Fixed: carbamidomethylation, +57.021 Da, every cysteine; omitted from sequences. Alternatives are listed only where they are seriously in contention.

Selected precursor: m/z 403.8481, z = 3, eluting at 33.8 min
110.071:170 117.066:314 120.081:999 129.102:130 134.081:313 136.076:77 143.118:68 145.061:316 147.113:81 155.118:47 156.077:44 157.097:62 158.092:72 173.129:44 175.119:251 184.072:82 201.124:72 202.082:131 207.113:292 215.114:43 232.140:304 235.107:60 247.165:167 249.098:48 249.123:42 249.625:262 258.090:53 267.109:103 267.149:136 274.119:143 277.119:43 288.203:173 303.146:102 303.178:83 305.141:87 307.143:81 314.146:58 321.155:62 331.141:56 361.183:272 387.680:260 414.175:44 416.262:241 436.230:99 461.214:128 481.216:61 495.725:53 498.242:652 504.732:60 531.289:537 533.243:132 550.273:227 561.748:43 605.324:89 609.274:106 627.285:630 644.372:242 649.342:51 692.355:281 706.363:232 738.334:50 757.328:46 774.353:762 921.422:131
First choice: SGGSFFEHEGR
Probability correct: 99%
Theoretical neutral mass: 1208.5210 Da; Explained intensity: 64%; Backbone bonds with an ion: 10 of 10; From protein: Transforming growth factor beta-1-induced transcript 1 protein (TGFB1I1, O43294); Location: 380-390; Precursor neutral mass: 1208.522 Da
Annotated peaks:
110.071 170 imm H
117.066 314 a(2)
120.081 999 imm F
129.102 130 unknown
134.081 313 unknown
136.076 77 unknown
143.118 68 unknown
145.061 316 b(2)
147.113 81 unknown
155.118 47 unknown
156.077 44 unknown
157.097 62 unknown
158.092 72 y(1)-17
173.129 44 unknown
175.119 251 y(1)
184.072 82 b(3)-18
201.124 72 unknown
202.082 131 b(3)
207.113 292 int SF-28
215.114 43 y(2)-17
232.140 304 y(2)
235.107 60 int SF
247.165 167 unknown
249.098 48 int EH-18
249.123 42 int FE-28
249.625 262 y(4)^2
258.090 53 unknown
267.109 103 int EH
267.149 136 unknown
274.119 143 unknown
277.119 43 int FE
288.203 173 unknown
303.146 102 unknown
303.178 83 unknown
305.141 87 y(5)-18^2
307.143 81 unknown
314.146 58 y(5)^2
321.155 62 unknown
331.141 56 unknown
361.183 272 y(3)
387.680 260 y(6)^2
414.175 44 int FEH
416.262 241 unknown
436.230 99 unknown
461.214 128 y(7)^2
481.216 61 y(4)-17
495.725 53 y(8)-18^2
498.242 652 y(4)
504.732 60 y(8)^2
531.289 537 unknown
533.243 132 y(9)^2
550.273 227 unknown
561.748 43 y(10)^2
605.324 89 unknown
609.274 106 y(5)-18
627.285 630 y(5)
644.372 242 unknown
649.342 51 unknown
692.355 281 unknown
706.363 232 unknown
738.334 50 unknown
757.328 46 y(6)-17
774.353 762 y(6)
921.422 131 y(7)

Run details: This one is from Homo sapiens. Experimental condition: clinical group: histologically normal; time: adult; material: urinary bladder; extract: basic reversed-phase peptide fractionation; method: basic reversed-phase fractionation, LTQ Orbitrap Elite; fraction: 02. Ion dissociation was performed by HCD.